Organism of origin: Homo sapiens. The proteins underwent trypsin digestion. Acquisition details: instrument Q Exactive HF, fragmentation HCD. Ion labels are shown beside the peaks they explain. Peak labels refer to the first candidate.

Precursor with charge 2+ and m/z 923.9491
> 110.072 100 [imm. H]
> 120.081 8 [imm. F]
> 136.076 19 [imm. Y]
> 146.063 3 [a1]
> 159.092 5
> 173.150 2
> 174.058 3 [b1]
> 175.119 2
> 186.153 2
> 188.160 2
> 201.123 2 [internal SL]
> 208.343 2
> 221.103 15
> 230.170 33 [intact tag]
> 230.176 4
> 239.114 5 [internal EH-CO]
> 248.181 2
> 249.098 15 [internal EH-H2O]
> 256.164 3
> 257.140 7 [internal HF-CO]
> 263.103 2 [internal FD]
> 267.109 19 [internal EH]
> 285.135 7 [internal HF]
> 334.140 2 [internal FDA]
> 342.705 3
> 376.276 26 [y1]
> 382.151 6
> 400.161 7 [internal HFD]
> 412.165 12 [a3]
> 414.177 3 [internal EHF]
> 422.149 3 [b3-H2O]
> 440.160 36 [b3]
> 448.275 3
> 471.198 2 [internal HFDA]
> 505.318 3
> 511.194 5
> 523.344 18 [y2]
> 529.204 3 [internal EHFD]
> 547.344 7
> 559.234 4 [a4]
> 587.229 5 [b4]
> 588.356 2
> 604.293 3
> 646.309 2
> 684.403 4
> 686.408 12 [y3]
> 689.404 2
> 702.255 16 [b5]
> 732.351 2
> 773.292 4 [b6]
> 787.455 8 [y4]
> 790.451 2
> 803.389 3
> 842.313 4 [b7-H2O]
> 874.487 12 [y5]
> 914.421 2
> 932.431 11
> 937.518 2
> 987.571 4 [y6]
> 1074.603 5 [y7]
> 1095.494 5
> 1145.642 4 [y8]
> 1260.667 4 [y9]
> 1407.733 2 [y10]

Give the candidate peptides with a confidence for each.
(+42.01)-MEHFDASLSTYFK(+229.16)
Match confidence: 99%